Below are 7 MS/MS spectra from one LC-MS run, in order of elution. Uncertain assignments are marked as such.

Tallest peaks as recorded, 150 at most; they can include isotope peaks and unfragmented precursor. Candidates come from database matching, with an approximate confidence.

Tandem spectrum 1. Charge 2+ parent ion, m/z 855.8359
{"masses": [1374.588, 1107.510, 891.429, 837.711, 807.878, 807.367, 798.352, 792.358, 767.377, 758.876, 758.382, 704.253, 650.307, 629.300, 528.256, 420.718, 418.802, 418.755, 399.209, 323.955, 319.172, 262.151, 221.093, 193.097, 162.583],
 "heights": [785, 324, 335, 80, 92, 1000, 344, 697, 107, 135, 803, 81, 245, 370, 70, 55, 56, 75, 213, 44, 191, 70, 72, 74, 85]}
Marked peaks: 193.10 a_2, 221.09 b_2, 262.15 y_2, 399.21 y_3, 528.26 y_4, 629.30 y_5, 792.36 y_6, 891.43 y_7, 1107.51 y_9
Interpretation: GYTS[Phospho]DSEVYTEHSR - moderate; else GYT[Phospho]SDSEVYTEHSR - very weak
Precursor neutral mass: 1709.657 Da

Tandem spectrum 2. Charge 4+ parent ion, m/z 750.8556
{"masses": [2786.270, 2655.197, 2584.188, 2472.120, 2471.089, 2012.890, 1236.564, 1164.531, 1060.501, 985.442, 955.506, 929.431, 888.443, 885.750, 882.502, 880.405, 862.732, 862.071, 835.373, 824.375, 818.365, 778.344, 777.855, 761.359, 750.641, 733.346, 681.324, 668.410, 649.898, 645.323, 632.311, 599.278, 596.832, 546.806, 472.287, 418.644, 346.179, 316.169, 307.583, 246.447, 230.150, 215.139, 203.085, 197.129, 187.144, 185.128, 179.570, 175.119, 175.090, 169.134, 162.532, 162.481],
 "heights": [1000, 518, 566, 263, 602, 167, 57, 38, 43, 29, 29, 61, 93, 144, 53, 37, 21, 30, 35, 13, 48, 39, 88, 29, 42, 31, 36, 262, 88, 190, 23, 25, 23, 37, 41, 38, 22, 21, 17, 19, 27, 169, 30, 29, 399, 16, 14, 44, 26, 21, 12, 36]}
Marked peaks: 175.09 int. MA-CO, 175.12 y_1, 185.13 int. AL, 187.14 a_2, 197.13 b_2-H2O, 203.09 int. MA, 215.14 b_2, 230.15 int. TK, 316.17 int. LMA, 346.18 b_3, 599.28 y_9(2+), 645.32 y_4, 733.35 y_18(3+), 777.86 y_12(2+), 824.38 y_21(3+), 835.37 y_13(2+), 862.07 y_22(3+), 885.75 y_23(3+), 888.44 y_6, 929.43 y_24(3+), 1060.50 y_8, 2471.09 y_21, 2584.19 y_22, 2655.20 y_23, 2786.27 y_24
Interpretation: TLMALGSEALTKDDGHYHGDKDWFHR - strong
Mods: none; Precursor neutral mass: 2999.393 Da; Residues whose order the peaks leave open: T1-L2, G6-E8, A9-D13, G15-Y17, G19-D20, K21-D22, W23-H25

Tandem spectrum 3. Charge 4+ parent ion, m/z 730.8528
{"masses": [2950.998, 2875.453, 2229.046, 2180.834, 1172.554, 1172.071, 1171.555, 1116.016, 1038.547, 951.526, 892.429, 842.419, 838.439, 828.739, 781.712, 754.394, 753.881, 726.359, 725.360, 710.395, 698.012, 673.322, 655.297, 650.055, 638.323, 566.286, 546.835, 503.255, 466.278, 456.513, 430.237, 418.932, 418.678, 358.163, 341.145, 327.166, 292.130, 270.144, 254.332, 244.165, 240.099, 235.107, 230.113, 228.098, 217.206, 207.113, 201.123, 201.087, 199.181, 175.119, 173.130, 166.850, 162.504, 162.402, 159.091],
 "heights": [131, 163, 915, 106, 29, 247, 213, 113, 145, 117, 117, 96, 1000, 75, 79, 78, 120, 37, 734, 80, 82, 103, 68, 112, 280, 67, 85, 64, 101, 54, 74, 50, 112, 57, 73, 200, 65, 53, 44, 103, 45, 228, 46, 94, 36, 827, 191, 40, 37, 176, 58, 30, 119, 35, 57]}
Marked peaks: 173.13 int. TV-CO, 175.12 y_1, 201.12 int. TV, 207.11 a_2, 230.11 int. TQ, 235.11 b_2, 292.13 b_3, 466.28 y_3, 638.32 y_5, 725.36 y_6, 726.36 y_6+i, 838.44 y_7, 951.53 y_8, 1038.55 y_9, 1171.56 y_21(2+), 2229.05 y_20
Interpretation: AYGSTVLSATDSHDFTQTSILSGDYKR - strong
Mods: none; Precursor neutral mass: 2919.382 Da; Residues whose order the peaks leave open: A1-Y2, S4-V6, S8-T18, G23-D24, Y25-K26

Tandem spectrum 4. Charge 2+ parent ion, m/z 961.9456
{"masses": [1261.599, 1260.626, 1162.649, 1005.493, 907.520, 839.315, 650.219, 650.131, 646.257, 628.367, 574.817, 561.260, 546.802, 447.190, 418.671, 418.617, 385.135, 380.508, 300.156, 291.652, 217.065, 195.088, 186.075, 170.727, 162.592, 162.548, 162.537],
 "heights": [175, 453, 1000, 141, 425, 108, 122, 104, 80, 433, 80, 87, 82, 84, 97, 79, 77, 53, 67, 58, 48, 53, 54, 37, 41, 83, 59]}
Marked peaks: 300.16 b_3, 447.19 b_4, 628.37 y_6, 907.52 y_9-H3PO4, 1005.49 y_9, 1162.65 y_12-H3PO4, 1260.63 y_12
Interpretation: ADIM[Oxidation]SEPSAPIS[Phospho]PGLDVK - strong
Mods: oxidation on M4 and phosphorylation on S12; Precursor neutral mass: 1921.877 Da; Residues whose order the peaks leave open: A1-I3, S5-E6, P7-A9, P10-S12, P13-K18

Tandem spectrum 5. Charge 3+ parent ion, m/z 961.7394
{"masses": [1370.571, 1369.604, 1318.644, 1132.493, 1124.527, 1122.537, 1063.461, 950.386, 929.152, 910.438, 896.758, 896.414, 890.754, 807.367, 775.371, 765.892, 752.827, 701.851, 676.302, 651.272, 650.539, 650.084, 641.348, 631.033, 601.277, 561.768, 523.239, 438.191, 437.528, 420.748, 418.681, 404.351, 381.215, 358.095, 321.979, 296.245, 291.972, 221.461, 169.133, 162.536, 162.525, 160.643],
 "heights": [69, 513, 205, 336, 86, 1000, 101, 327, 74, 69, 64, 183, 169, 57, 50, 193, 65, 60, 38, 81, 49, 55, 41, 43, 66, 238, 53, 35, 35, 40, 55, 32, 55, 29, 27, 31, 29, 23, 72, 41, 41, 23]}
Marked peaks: 381.22 y_3, 523.24 b_9-H2O(2+), 561.77 y_10(2+), 651.27 b_5, 910.44 y_8, 950.39 b_8, 1063.46 b_9, 1122.54 y_10, 1132.49 b_10-H3PO4, 1318.64 y_12
Interpretation: SYRDEPSDLS[Phospho]PGT[Phospho]PVPDEDSVVFSK - strong
Mods: phosphorylation on S10 and phosphorylation on T13; Precursor neutral mass: 2882.196 Da; Residues whose order the peaks leave open: S1-E5, P6-D8, S10-T13, P14-V15, P16-D17, E18-V22, F23-K25

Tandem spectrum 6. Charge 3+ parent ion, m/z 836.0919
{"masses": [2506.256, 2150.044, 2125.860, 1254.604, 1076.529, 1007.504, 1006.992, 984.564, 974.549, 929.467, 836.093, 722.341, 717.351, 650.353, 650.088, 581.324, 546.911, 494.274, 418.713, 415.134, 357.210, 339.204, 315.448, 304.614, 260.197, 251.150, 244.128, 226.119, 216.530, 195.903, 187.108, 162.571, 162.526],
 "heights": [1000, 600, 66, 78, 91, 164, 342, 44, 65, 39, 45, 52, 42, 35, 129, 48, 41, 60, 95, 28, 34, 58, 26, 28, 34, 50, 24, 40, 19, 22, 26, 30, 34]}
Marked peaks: 187.11 int. VS, 226.12 b_2-H2O, 244.13 b_2, 251.15 int. LH, 260.20 y_2, 339.20 b_3-H2O, 357.21 b_3, 494.27 b_4, 581.32 y_5, 650.35 b_6, 717.35 y_19(3+), 836.09 prec(3+), 1006.99 b_18(2+), 1254.60 y_11, 2150.04 y_19, 2506.26 prec
Interpretation: DKLHGVLENFVSEADRDSFSLK - strong
Mods: none; Precursor neutral mass: 2505.254 Da; Residues whose order the peaks leave open: D1-K2, G5-V6, L7-V11, S12-D17, F19-S20, L21-K22

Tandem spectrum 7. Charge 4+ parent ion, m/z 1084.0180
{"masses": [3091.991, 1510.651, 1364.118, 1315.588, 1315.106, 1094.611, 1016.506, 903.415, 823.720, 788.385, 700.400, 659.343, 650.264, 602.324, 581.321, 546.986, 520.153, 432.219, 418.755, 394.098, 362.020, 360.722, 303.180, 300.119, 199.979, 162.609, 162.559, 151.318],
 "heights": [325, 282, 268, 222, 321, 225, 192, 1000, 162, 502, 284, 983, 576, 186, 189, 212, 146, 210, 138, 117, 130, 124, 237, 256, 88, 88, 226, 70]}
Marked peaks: 300.12 int. DPS, 303.18 y_2, 432.22 y_3, 602.32 y_5, 659.34 y_6, 700.40 b_6, 788.39 y_7, 903.42 y_8, 1016.51 y_9, 1094.61 b_10, 1315.11 y_23-NH3(2+)
Interpretation: FKVPLDPSPLPSDIT[Phospho]PSLTIKEESEEEEELDEGGLEQR - very weak; else FKVPLDPSPLPSDITPS[Phospho]LTIKEESEEEEELDEGGLEQR - very weak; else FKVPLDPSPLPS[Phospho]DITPSLTIKEESEEEEELDEGGLEQR - very weak; else FKVPLDPSPLPSDITPSLTIKEES[Phospho]EEEEELDEGGLEQR - very weak
Precursor neutral mass: 4332.043 Da

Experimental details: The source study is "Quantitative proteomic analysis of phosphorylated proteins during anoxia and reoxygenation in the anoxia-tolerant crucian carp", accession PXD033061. This sample is of Carassius carassius origin. The study asks how protein phosphorylation in the brain and liver of the anoxia-tolerant crucian carp changes during anoxia and reoxygenation. Fish were kept 5 days in normoxia, 5 days in anoxia, or 5 days in anoxia followed by 1 day of reoxygenation, and phosphopeptides were quantified label-free. This deposit holds only brain runs. Proteins were cut into peptides with trypsin. Note that the instrument was Q Exactive.